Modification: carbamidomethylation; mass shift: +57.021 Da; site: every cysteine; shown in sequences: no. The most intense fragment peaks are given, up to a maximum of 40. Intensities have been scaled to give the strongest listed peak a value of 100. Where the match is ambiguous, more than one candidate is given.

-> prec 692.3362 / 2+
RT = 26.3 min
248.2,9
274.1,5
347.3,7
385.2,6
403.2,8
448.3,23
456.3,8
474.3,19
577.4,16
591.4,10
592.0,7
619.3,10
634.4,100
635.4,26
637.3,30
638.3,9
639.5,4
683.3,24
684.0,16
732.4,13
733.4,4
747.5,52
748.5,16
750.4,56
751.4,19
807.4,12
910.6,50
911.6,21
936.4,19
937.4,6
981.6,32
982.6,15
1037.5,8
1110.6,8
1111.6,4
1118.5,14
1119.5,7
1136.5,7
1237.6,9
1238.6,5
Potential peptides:
1) SDAEAYLGETVTK [0.99]
Molecular formula: C59H94N14O24
Calculated mass: 1382.6565 Da
Order not fixed by the main ion series: S1-D2
What each peak is:
248.2,9 y2
274.1,5 b3
347.3,7 y3
385.2,6 b4-H2O
403.2,8 b4
448.3,23 y4
456.3,8 b5-H2O
474.3,19 b5
577.4,16 y5
591.4,10 y11 2+
592.0,7 unassigned
619.3,10 b6-H2O
634.4,100 y6
635.4,26 y6 isotope
637.3,30 b6
638.3,9 b6 isotope
639.5,4 unassigned
683.3,24 precursor-H2O 2+
684.0,16 unassigned
732.4,13 b7-H2O
733.4,4 b7-H2O isotope
747.5,52 y7
748.5,16 y7 isotope
750.4,56 b7
751.4,19 b7 isotope
807.4,12 b8
910.6,50 y8
911.6,21 y8 isotope
936.4,19 b9
937.4,6 b9 isotope
981.6,32 y9
982.6,15 y9 isotope
1037.5,8 b10
1110.6,8 y10
1111.6,4 y10 isotope
1118.5,14 b11-H2O
1119.5,7 unassigned
1136.5,7 b11
1237.6,9 b12
1238.6,5 b12 isotope

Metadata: organism=Eubacterium limosum. Proteome of Eubacterium limosum grown on gamma-butyrobetaine to identify enzymes for its demethylation. Four biological replicate cultures were analyzed; comparison to lactate-grown cells comes from earlier datasets. Experimental condition: strain: ATCC 8486; genome: CP019962.1; material: cells; treatment: gamma-butyrobetaine as growth substrate; dose: 50 mM; medium: defined anaerobic low salt medium. The proteins had been digested by trypsin. For these measurements the instrument was Orbitrap Fusion. Low-resolution MS/MS; allow 0.5 m/z on fragment masses.